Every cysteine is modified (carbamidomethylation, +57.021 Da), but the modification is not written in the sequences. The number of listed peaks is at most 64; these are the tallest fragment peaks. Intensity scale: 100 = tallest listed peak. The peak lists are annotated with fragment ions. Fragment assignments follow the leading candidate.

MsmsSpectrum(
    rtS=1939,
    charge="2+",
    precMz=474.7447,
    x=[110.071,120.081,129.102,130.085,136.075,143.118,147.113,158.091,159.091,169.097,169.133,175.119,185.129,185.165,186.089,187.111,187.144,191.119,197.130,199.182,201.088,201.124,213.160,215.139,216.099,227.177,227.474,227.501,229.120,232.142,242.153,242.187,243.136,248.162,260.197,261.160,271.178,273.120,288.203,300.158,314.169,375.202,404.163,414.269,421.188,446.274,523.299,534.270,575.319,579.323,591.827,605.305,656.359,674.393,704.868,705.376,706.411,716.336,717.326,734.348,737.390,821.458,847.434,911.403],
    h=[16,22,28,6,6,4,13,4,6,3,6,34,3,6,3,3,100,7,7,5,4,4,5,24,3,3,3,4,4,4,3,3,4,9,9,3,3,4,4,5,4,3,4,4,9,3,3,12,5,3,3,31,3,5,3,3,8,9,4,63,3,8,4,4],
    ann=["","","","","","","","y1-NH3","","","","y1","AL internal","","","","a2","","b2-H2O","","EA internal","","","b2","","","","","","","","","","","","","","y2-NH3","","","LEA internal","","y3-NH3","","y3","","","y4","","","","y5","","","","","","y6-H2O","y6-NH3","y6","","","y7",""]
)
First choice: TLEALMDR (99%)
Theoretical neutral mass: 947.4746 Da
Precursor error: +0.2 ppm
Explained intensity: 54%
Backbone bonds with an ion: 6 of 7
Protein's organism: Bos taurus
Measured neutral mass: 947.475 Da
Order not fixed by the main ion series: M6-D7

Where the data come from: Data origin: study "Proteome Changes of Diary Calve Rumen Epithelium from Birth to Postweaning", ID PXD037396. The sample material stems from Bos taurus. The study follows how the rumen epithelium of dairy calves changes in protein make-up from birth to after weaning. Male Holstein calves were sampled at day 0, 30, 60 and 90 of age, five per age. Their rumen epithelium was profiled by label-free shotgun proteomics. Experimental condition: strain: Holstein; material: rumen epithelium. The digest was prepared with trypsin. Fragment spectra were generated by HCD and measured on Q Exactive HF.